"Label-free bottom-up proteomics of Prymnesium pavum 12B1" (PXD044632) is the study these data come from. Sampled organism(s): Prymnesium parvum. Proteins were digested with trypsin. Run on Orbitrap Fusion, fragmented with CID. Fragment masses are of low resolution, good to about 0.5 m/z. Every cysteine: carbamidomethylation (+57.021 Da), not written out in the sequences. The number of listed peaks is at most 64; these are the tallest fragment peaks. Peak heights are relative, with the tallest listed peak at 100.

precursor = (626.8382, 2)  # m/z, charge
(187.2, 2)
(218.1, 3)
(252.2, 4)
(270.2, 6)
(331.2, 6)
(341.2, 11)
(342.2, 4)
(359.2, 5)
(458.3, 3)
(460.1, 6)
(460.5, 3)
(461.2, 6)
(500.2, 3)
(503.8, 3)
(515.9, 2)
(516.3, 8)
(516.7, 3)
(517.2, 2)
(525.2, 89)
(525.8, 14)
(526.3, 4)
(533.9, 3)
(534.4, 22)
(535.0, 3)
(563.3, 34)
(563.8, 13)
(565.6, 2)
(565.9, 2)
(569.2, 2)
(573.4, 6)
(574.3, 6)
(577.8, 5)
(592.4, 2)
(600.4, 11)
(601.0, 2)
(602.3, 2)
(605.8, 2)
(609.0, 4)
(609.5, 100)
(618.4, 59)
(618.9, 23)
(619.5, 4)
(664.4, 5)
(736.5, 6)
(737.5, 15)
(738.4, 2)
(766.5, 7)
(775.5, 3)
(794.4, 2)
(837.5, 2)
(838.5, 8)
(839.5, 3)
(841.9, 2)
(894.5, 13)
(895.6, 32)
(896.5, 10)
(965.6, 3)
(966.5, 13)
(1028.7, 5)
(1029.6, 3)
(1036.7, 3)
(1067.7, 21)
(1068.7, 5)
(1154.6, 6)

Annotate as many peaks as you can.
y2 +AK (218.1), y4 +EL (460.5), y5 +L (573.4), y6 +Y (736.5), y7 +T (837.5), y8 +G (894.5), y9 +A (965.6), b2 +VS (187.2), b4 +TA (359.2), b3-H2O (270.2), b4-H2O (341.2), b8-H2O (775.5)

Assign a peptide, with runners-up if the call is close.
#1 VSTAGTYLELAK, probability 0.99

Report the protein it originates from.
Glucose-methanol-choline oxidoreductase N-terminal domain-containing protein (AB1Y20_016474, A0AB34IGA6), residues 240 to 251.

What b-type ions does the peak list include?
b2 and b4.